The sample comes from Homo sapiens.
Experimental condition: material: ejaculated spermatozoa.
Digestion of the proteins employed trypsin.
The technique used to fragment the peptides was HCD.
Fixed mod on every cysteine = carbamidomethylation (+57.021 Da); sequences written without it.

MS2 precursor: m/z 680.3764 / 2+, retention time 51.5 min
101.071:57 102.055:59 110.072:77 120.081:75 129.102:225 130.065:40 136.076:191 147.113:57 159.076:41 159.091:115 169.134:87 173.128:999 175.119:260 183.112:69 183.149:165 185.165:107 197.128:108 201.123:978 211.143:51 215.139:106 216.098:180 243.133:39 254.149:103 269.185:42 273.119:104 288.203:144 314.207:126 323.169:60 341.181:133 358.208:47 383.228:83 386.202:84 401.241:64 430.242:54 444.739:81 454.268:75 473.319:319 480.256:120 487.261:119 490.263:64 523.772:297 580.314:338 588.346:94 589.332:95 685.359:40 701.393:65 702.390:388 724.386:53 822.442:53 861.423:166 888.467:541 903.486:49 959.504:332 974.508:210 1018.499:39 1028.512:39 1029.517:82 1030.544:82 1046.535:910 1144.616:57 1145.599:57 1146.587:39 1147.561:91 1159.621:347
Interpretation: SIISAWNDGKIR (prob. 90%)
Elemental formula: C60H98N18O18; Theoretical neutral mass: 1358.7306 Da; Mass error: +5.6 ppm; Matched intensity: 66%; Organism: Homo sapiens; Observed mass: 1358.738 Da
Identified fragments:
159.076  internal SA
159.091  imm W
173.128  a2
175.119  y1
183.112  b2-H2O
201.123  b2
288.203  y2
314.207  b3
383.228  b4-H2O
401.241  b4
444.739  y7^2+
454.268  b5-H2O
473.319  y4
480.256  y8^2+
523.772  y9^2+
580.314  y10^2+
588.346  y5
685.359  y6-NH3
702.390  y6
888.467  y7
959.504  y8
1029.517  y9-NH3
1046.535  y9
1159.621  y10